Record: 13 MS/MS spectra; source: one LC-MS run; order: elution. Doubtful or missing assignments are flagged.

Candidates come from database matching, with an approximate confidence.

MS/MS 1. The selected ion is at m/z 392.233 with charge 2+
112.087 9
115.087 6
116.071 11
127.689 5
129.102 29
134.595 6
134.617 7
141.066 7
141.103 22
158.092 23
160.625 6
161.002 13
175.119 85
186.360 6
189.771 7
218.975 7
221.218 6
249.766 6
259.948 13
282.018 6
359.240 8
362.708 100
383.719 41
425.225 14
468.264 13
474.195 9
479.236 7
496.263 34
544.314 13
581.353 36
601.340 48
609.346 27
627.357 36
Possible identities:
1) (+26.02)-RGGQALR [0.85]
Calculated monoisotopic mass: 782.4511 Da
Order not shown by the fragments: G3-Q4
Ion assignments: R-NH3 immonium 112.087; y1-NH3+ 158.092; y1+ 175.119; y3+ 359.240; parent-NH3++ 383.719; b4+ 425.225; a5+ 468.264; b5-NH3+ 479.236; b5+ 496.263; y5+ 544.314; a6+ 581.353; y6+ 601.340; b6+ 609.346

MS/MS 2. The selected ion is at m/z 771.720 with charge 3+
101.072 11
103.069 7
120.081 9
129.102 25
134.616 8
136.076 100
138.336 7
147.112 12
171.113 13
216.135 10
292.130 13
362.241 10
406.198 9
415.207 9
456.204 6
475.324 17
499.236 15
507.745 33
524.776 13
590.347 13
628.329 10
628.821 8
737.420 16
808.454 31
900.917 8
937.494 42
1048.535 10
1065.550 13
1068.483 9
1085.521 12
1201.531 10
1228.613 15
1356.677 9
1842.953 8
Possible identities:
1) (+42.01)-KQTIDNSQGAYQEAFDISKK [0.90]
Calculated monoisotopic mass: 2312.1285 Da
Source protein: 14-3-3 protein theta (YWHAQ, P27348)
Order not shown by the fragments: Q2-I4, N6-S7, S18-K19
Ion assignments: Q immonium 101.072; F immonium 120.081; y1-H2O+ 129.102; Y immonium 136.076; y1+ 147.112; b1+ 171.113; int SK 216.135; int YQ 292.130; y3+ 362.241; b7-H2O++ 406.198; b7++ 415.207; y4+ 475.324; b9-NH3++ 499.236; b9++ 507.745; y9-NH3++ 524.776; y5+ 590.347; b5+ 628.329; y6+ 737.420; y7+ 808.454; y16++ 900.917; y8+ 937.494; y9-NH3+ 1048.535; y9+ 1065.550; b10-NH3+ 1068.483; b10+ 1085.521; y10+ 1228.613; y12+ 1356.677

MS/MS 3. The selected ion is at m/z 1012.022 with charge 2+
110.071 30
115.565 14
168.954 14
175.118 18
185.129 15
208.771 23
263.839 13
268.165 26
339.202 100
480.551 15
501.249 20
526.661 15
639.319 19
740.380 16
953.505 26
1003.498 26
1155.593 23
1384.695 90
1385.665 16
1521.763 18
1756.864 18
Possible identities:
1) (+26.02)-LQAYHTQTTPLIEYYR [0.90]
Calculated monoisotopic mass: 2022.0211 Da
Source protein: Adenylate kinase 2, mitochondrial (AK2, P54819)
Order not shown by the fragments: L1-Q2, P10-E13
Ion assignments: H immonium 110.071; y1+ 175.118; b2+ 268.165; b3+ 339.202; y3+ 501.249; b5+ 639.319; b6+ 740.380; y7+ 953.505; parent-NH3++ 1003.498; y9+ 1155.593; y11+ 1384.695; y12+ 1521.763

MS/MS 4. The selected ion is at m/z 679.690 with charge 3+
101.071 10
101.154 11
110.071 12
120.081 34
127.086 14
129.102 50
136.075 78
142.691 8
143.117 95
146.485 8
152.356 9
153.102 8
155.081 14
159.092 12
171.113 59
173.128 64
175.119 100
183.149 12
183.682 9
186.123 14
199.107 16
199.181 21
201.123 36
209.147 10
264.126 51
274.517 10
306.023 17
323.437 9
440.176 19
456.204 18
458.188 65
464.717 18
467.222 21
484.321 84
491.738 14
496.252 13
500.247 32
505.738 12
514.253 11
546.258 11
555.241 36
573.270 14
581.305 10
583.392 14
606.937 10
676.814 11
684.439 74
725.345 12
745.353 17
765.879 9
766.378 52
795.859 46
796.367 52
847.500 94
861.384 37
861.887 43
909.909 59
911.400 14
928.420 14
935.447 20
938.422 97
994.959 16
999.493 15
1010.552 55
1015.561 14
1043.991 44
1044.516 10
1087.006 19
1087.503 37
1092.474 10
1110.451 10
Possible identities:
1) (+42.01)-KRGWDENVYYTVPLVR [0.50]
Ion assignments: Y immonium 136.075; a1+ 143.117; W immonium 159.092; b1+ 171.113; y1+ 175.119; b7-NH3++ 456.204; int DENV 458.188; b7++ 464.717; y4+ 484.321; b8-NH3++ 505.738; b8++ 514.253; y5+ 583.392; y6+ 684.439; b6-H2O+ 796.367; y7+ 847.500; b7-NH3+ 911.400; b7+ 928.420; y8+ 1010.552

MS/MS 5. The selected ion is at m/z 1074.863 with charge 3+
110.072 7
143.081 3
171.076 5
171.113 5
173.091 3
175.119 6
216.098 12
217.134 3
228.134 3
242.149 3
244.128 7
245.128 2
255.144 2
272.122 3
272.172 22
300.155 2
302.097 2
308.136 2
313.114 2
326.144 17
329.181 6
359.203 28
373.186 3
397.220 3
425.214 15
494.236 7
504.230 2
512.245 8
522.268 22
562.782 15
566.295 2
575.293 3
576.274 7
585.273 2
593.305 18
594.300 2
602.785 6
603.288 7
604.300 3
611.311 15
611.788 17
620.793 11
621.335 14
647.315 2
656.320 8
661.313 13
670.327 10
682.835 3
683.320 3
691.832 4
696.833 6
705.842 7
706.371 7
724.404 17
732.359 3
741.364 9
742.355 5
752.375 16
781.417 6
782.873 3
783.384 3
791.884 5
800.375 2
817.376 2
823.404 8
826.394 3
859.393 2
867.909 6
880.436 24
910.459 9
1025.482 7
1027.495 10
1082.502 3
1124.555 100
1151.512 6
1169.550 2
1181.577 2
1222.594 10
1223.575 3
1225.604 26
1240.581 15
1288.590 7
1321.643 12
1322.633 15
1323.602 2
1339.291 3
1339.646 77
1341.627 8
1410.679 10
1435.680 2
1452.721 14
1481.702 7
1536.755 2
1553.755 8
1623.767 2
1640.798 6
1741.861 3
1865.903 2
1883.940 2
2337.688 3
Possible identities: not identified

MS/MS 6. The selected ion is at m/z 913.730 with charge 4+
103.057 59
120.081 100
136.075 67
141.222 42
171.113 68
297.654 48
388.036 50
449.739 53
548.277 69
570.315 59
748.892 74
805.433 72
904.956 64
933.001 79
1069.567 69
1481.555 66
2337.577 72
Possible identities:
1) AVVPEMEKRGGGSVVIVSSIAAFSPSPGFSPYNVSK as its M+1 isotope [0.60]
Ion assignments: F immonium 120.081; Y immonium 136.075; b2+ 171.113; y10++ 548.277; b17+++ 570.315; b15++ 748.892; b16++ 805.433; b19-H2O++ 933.001; b22++ 1069.567

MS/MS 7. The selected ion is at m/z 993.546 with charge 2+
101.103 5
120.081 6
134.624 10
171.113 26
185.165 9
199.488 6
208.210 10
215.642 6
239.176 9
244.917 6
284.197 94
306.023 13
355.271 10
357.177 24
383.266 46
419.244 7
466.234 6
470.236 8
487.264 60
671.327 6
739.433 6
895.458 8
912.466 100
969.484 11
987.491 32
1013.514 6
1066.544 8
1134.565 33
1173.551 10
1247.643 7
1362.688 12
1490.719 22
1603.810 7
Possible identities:
1) AVIVIQDIFGW(+15.99)QLPNTR [0.70]
Ion assignments: F immonium 120.081; b2+ 171.113; b3+ 284.197; a4+ 355.271; int IQD 357.177; b4+ 383.266; y4-NH3+ 470.236; y4+ 487.264; b7+ 739.433; y7-H2O+ 912.466; y8-H2O+ 969.484; y8+ 987.491; y9+ 1134.565; y10+ 1247.643; y11+ 1362.688; y12+ 1490.719; y13+ 1603.810

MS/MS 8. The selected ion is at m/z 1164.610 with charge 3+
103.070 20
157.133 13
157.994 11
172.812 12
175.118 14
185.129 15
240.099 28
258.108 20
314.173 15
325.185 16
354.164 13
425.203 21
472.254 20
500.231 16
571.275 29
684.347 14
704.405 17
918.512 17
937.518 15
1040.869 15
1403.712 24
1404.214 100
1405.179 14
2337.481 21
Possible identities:
1) ALEQELPGAVFILC(+57.02)DVTQEDDVKTLVSETIR as its M+3 isotope [0.40]
2) ALEQELPGAVFILC(+57.02)DVTQ(+0.98)EDDVKTLVSETIR as its M+2 isotope [0.15]
Deamidation and a 13C precursor both add about 1 Da.
Ion assignments, assuming the first: a2+ 157.133; y1+ 175.118; b2+ 185.129; b3+ 314.173; int PGAV 325.185; b4-NH3+ 425.203; int PGAVF 472.254; b5+ 571.275; b6+ 684.347; y6+ 704.405; y8+ 918.512

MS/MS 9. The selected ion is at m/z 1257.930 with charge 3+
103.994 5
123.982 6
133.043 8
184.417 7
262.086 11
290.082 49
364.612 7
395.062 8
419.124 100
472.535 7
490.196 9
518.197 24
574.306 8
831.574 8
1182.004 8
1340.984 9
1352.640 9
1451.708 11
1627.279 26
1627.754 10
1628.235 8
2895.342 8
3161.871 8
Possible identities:
1) C(+57.02)EEVPEAYVDIHTGLSGSGVAFVC(+57.02)AFSEALAEGAVK as its M+2 isotope [0.60]
Ion assignments: a1+ 133.043; a2+ 262.086; b2+ 290.082; b3+ 419.124; a4+ 490.196; b4+ 518.197; y13+ 1352.640; y14+ 1451.708

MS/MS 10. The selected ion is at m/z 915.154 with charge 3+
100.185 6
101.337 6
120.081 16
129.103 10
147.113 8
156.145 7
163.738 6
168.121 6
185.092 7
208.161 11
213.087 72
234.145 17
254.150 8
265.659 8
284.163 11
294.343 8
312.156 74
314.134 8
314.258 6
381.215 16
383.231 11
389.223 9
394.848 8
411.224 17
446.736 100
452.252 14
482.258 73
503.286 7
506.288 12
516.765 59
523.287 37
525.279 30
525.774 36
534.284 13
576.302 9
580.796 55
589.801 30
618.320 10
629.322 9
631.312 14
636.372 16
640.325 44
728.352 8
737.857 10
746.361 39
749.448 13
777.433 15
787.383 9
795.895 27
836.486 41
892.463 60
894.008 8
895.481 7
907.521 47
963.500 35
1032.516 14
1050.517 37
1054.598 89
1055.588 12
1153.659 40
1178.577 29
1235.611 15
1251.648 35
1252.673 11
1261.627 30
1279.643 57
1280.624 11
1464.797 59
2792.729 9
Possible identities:
1) (+42.01)-RGIHSAIDASQTPDVVFASILAAFSK [0.60]
Ion assignments: F immonium 120.081; y1-H2O+ 129.103; y1+ 147.113; int PD-CO 185.092; int PD 213.087; y2+ 234.145; int PDV 312.156; int TPD 314.134; y3+ 381.215; b7++ 389.223; int PDVV 411.224; b8++ 446.736; y4+ 452.252; b9++ 482.258; b4+ 506.288; b10-H2O++ 516.765; y5+ 523.287; b10++ 525.774; b11-H2O++ 580.796; b11++ 589.801; b12-H2O++ 631.312; y6+ 636.372; b12++ 640.325; b14-NH3++ 737.857; b14++ 746.361; y7+ 749.448; b7+ 777.433; b15-NH3++ 787.383; b15++ 795.895; y8+ 836.486; b8+ 892.463; y9+ 907.521; b9+ 963.500; b10-H2O+ 1032.516; b10+ 1050.517; y10+ 1054.598; y11+ 1153.659; b11+ 1178.577; a12+ 1251.648; b12-H2O+ 1261.627; b12+ 1279.643; y14+ 1464.797

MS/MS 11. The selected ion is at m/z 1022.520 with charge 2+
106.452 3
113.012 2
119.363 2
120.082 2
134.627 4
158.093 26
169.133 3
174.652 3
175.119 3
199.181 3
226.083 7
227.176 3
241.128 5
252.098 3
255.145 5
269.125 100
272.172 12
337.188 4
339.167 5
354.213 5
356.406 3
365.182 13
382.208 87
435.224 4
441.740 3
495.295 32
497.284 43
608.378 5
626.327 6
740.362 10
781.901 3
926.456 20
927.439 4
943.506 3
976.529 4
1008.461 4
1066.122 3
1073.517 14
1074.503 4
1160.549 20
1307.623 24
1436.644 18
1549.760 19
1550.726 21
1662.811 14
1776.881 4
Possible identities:
1) (+26.02)-NQLLLEFSFWNEPQPR [0.85]
Calculated monoisotopic mass: 2043.0214 Da
Source protein: Protein NipSnap homolog 1 (NIPSNAP1, Q9BPW8)
Order not shown by the fragments: N1-Q2, P13-Q14
Ion assignments: F immonium 120.082; y1-NH3+ 158.093; y1+ 175.119; int LL-CO 199.181; int LL 227.176; a2+ 241.128; b2-NH3+ 252.098; y2-NH3+ 255.145; b2+ 269.125; y2+ 272.172; a3+ 354.213; b3-NH3+ 365.182; b3+ 382.208; b4+ 495.295; y4+ 497.284; b5+ 608.378; y5+ 626.327; y6+ 740.362; y7+ 926.456; y8+ 1073.517; y9+ 1160.549; y10+ 1307.623

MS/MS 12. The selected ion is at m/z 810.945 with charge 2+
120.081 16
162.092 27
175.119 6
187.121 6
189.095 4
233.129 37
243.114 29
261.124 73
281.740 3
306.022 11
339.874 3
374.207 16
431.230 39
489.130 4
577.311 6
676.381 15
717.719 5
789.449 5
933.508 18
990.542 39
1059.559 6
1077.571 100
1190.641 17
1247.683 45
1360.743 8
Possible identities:
1) (+42.01)-FALGLSGGSLVSMLAR [0.85]
Calculated monoisotopic mass: 1619.8705 Da
Source protein: 6-phosphogluconolactonase (PGLS, O95336)
Order not shown by the fragments: F1-A2, G8-L10, S12-A15
Ion assignments: F immonium 120.081; a1+ 162.092; y1+ 175.119; a2+ 233.129; b2-H2O+ 243.114; b2+ 261.124; b3+ 374.207; b4+ 431.230; y5+ 577.311; y6+ 676.381; y9+ 933.508; y10+ 990.542; y11-H2O+ 1059.559; y11+ 1077.571; y12+ 1190.641; y13+ 1247.683; y14+ 1360.743

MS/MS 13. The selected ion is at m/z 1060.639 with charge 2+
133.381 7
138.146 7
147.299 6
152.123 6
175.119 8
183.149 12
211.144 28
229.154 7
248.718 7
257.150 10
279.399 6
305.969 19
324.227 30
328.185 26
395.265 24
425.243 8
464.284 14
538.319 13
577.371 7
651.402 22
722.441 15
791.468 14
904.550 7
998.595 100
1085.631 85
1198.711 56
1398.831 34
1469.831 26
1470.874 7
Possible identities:
1) (+42.01)-TLAPLLASLLSPGSVLVLSAR [0.90]
Calculated monoisotopic mass: 2119.2616 Da
Source protein: Sepiapterin reductase (SPR, P35270)
Order not shown by the fragments: T1-L2, S8-L9, P12-A20
Ion assignments: y1+ 175.119; int PL-CO 183.149; int PL 211.144; a2+ 229.154; b2+ 257.150; int PLL 324.227; b3+ 328.185; int LAPL 395.265; b4+ 425.243; b5+ 538.319; b6+ 651.402; b7+ 722.441; b8-H2O+ 791.468; b9-H2O+ 904.550; y10+ 998.595; y11+ 1085.631; y12+ 1198.711; y14+ 1398.831

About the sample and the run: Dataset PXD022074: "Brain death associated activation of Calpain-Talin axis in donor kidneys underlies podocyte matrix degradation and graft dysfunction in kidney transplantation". The biological material was derived from Homo sapiens. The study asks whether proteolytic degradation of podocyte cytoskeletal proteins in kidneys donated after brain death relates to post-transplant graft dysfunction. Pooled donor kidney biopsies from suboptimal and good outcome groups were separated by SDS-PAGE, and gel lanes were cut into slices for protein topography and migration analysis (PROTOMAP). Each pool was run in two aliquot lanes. Conditions of this sample: run type: fraction series; material: kidney cortex biopsy, pooled; fraction: gel slice 18. The protease here was trypsin. Measured on Q Exactive HF.